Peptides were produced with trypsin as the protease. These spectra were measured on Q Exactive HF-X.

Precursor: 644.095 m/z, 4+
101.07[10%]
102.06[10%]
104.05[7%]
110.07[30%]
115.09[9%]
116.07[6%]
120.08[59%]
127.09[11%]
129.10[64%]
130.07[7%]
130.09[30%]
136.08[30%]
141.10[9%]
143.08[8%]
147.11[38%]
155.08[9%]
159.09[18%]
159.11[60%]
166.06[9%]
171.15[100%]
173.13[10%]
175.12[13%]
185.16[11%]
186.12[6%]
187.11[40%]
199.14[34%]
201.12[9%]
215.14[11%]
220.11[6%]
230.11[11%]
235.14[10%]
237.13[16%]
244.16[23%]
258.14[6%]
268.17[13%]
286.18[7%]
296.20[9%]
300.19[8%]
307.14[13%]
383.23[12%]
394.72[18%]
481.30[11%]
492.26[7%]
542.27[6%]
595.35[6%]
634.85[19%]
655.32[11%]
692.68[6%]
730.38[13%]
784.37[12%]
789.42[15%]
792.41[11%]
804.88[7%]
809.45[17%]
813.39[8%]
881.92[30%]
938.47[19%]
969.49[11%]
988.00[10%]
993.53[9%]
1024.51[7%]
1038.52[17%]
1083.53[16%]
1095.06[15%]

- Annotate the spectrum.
  101.07 -> Imm-Q | 102.06 -> Imm-E | 110.07 -> Imm-H | 129.10 -> y1-H2O | 130.09 -> y1-NH3 | 136.08 -> Imm-Y | 147.11 -> y1 | 159.09 -> Imm-W | 159.11 -> internal VS-CO | 171.15 -> a2 | 173.13 -> internal TV-CO | 186.12 -> internal GK | 187.11 -> internal VS | 199.14 -> b2 | 201.12 -> internal TV | 215.14 -> internal LT | 258.14 -> internal KE | 268.17 -> b3-H2O | 286.18 -> b3 | 300.19 -> internal SVL | 307.14 -> y2 | 492.26 -> y3 | 542.27 -> y8^2 | 655.32 -> y4 | 692.68 -> y16^3 | 730.38 -> y17^3 | 784.37 -> y5 | 792.41 -> y19^3 | 804.88 -> y12-NH3^2 | 813.39 -> y12^2 | 881.92 -> y13^2 | 938.47 -> y14^2 | 969.49 -> y7 | 988.00 -> y15^2 | 1038.52 -> y16^2 | 1083.53 -> y8 | 1095.06 -> y17^2

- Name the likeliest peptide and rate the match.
  VVSVLTVLHQDWLNGKEYK(cam)C(cam)K
Confidence in the match: 0.90

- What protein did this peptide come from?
  Immunoglobulin gamma-1 heavy chain (P0DOX5, Homo sapiens), residues 304 to 324; number of other genes with the same peptide: 3.

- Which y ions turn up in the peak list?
  y1, y2, y3, y4, y5, y7, y8, y12, y13, y14, y15, y16, y17 and y19.